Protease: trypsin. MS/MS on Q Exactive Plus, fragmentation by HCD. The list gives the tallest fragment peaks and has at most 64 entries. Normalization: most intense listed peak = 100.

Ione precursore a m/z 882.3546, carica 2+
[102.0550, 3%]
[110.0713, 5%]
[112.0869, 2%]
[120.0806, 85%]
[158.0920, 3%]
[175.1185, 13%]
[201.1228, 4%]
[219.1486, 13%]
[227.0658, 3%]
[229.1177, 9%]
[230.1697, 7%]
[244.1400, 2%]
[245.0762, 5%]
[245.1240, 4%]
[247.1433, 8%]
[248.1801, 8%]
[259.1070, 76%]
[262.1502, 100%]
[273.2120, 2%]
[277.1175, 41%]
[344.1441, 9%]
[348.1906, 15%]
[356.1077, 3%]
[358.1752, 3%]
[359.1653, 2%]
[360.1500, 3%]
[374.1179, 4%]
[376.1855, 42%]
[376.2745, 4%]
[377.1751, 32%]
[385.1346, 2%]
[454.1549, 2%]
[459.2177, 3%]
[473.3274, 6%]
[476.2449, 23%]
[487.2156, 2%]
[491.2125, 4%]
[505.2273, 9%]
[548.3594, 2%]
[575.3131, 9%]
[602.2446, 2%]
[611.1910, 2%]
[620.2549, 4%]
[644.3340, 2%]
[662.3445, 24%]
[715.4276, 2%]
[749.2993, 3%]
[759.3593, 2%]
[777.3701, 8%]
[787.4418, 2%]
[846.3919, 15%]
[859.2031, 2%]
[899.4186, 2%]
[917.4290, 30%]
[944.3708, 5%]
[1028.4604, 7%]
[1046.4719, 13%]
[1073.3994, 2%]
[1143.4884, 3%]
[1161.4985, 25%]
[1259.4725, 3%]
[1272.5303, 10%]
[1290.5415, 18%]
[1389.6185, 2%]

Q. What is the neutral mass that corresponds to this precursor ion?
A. 1762.695 Da, obtained as 2 × (m/z − 1.00728).

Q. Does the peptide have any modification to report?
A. Yes: acetylation on the N-terminus and phosphorylation on S8.

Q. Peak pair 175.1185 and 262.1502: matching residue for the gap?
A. Gap of 87.0317 observed, consistent with residue mass 87.0320 for serine (S).

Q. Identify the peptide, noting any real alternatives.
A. [Acetyl]-SFVEDEAS[Phospho]DSVVDSR (0.99)

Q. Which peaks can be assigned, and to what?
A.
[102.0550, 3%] a1
[110.0713, 5%] unassigned
[112.0869, 2%] immonium R-NH3
[120.0806, 85%] immonium F
[158.0920, 3%] y1-NH3
[175.1185, 13%] y1
[201.1228, 4%] VE-CO internal
[219.1486, 13%] FV-CO internal
[227.0658, 3%] ED-H2O internal
[229.1177, 9%] VE internal
[230.1697, 7%] unassigned
[244.1400, 2%] y2-H2O
[245.0762, 5%] ED internal
[245.1240, 4%] y2-NH3
[247.1433, 8%] FV internal
[248.1801, 8%] unassigned
[259.1070, 76%] b2-H2O
[262.1502, 100%] y2
[273.2120, 2%] unassigned
[277.1175, 41%] b2
[344.1441, 9%] VED internal
[348.1906, 15%] a3
[356.1077, 3%] EDE-H2O internal
[358.1752, 3%] b3-H2O
[359.1653, 2%] y3-H2O
[360.1500, 3%] y3-NH3
[374.1179, 4%] EDE internal
[376.1855, 42%] b3
[376.2745, 4%] unassigned
[377.1751, 32%] y3
[385.1346, 2%] unassigned
[454.1549, 2%] unassigned
[459.2177, 3%] y4-NH3
[473.3274, 6%] unassigned
[476.2449, 23%] y4
[487.2156, 2%] b4-H2O
[491.2125, 4%] FVED internal
[505.2273, 9%] b4
[548.3594, 2%] unassigned
[575.3131, 9%] y5
[602.2446, 2%] b5-H2O
[611.1910, 2%] unassigned
[620.2549, 4%] b5
[644.3340, 2%] y6-H2O
[662.3445, 24%] y6
[715.4276, 2%] unassigned
[749.2993, 3%] b6
[759.3593, 2%] y7-H2O
[777.3701, 8%] y7
[787.4418, 2%] unassigned
[846.3919, 15%] y8-H3PO4
[859.2031, 2%] unassigned
[899.4186, 2%] unassigned
[917.4290, 30%] y9-H3PO4
[944.3708, 5%] y8
[1028.4604, 7%] unassigned
[1046.4719, 13%] y10-H3PO4
[1073.3994, 2%] unassigned
[1143.4884, 3%] unassigned
[1161.4985, 25%] y11-H3PO4
[1259.4725, 3%] y11
[1272.5303, 10%] unassigned
[1290.5415, 18%] y12-H3PO4
[1389.6185, 2%] y13-H3PO4

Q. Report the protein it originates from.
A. Nucleophosmin/nucleoplasmin, 3 (npm3, Q5BLA5), residues 2 to 16.

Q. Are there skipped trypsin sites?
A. No.